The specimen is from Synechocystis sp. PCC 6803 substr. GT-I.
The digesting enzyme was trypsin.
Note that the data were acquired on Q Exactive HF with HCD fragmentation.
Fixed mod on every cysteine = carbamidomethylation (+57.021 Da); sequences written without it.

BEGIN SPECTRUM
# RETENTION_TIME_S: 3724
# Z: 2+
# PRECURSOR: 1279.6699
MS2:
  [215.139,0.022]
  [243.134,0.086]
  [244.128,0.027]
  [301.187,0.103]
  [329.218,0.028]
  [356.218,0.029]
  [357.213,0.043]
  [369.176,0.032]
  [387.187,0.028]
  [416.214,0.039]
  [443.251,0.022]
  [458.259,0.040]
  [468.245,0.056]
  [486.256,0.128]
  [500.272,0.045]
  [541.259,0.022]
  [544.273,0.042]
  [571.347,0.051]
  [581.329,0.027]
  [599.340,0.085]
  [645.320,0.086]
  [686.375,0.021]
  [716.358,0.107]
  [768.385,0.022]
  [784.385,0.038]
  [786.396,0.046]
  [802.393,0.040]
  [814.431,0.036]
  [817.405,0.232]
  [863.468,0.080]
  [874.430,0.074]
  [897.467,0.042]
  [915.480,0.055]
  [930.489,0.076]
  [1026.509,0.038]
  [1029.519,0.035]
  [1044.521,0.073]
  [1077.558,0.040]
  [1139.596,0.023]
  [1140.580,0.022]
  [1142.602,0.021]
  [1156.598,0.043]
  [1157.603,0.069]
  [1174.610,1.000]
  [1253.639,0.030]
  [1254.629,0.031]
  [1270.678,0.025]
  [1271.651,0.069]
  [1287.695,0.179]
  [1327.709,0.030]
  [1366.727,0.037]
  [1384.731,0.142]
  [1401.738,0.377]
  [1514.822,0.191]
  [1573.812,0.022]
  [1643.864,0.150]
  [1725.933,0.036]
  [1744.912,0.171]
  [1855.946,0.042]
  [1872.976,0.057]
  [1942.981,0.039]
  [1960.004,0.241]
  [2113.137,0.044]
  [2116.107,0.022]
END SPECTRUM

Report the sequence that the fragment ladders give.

The precursor ion (m/z 1279.6699, charge 2+) has a neutral mass of 2557.325 Da.

Reading from the C-terminal end, the y series starts at water plus a proton (19.018):
y(n) 301.187: +282.169 = a stretch that the mass alone does not identify
y(n) 416.214: +115.027 = D
y(n) 544.273: +128.059 = Q
y(n) 645.320: +101.047 = T
y(n) 716.358: +71.038 = A
y(n) 817.405: +101.047 = T
y(n) 930.489: +113.084 = L/I
y(n) 1077.558: +147.069 = F
y(n) 1174.610: +97.052 = P
y(n) 1287.695: +113.085 = L/I
y(n) 1401.738: +114.043 = N
y(n) 1514.822: +113.084 = L/I
y(n) 1643.864: +129.042 = E
y(n) 1744.912: +101.048 = T
y(n) 1872.976: +128.064 = Q
y(n) 1960.004: +87.028 = S
y(n) 2116.107: +156.103 = a gap consistent with R, or G + V
Intact peptide (MH+) less the final y ion: 442.23 = a stretch that the mass alone does not identify

Series: b; read from: N-terminus; start: a proton (1.007):
b2 243.134: +242.127 = a gap consistent with E + L/I, or K + N
b3 356.218: +113.084 = L/I
b4 443.251: +87.033 = S
b5 500.272: +57.021 = G
b6 599.340: +99.068 = V
b7 686.375: +87.035 = S
b8 814.431: +128.056 = Q
b9 915.480: +101.049 = T
b10 1044.521: +129.041 = E
b11 1157.603: +113.082 = L/I
b12 1271.651: +114.048 = N
b13 1384.731: +113.080 = L/I

What the steps support is <gap 242.127>LSGVSQTELNLPFLTATQD<gap 282.169>; they leave the rest open. Each L may be isoleucine.

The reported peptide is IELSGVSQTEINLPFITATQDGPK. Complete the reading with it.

The gap of 242.127 is IE, calculated 242.127.
The gap of 282.169 is GPK, calculated 282.169.
Whole peptide: calculated 2557.328 Da, measured 2557.325.

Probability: 99%
Peaks accounted for:
* 1174.610 = y11
* 1401.738 = y13
* 1960.004 = y18
* 817.405 = y8
* 1514.822 = y14
* 1287.695 = y12
* 1744.912 = y16
* 1643.864 = y15
* 1384.731 = b13
* 716.358 = y7
* 301.187 = y3
* 645.320 = y6
* 243.134 = b2
* 599.340 = b6
* 930.489 = y9
* 1044.521 = b10
* 1271.651 = b12
* 1157.603 = b11
* 1872.976 = y17
* 915.480 = b9
* 571.347 = a6
* 500.272 = b5
* 357.213 = int(LSGV)
* 1156.598 = y11-H2O
* 1855.946 = y17-NH3
* 897.467 = b9-H2O
* 544.273 = y5
* 1077.558 = y10
* 1942.981 = y18-NH3
* 416.214 = y4
* 1026.509 = b10-H2O
* 1366.727 = b13-H2O
* 814.431 = b8
* 1254.629 = b12-NH3
* 1253.639 = b12-H2O
* 356.218 = b3
* 387.187 = int(ELSG)
* 581.329 = b6-H2O
* 244.128 = int(SGV)
* 1139.596 = b11-H2O
* 1140.580 = b11-NH3
* 443.251 = b4
* 215.139 = a2
* 2116.107 = y20
* 686.375 = b7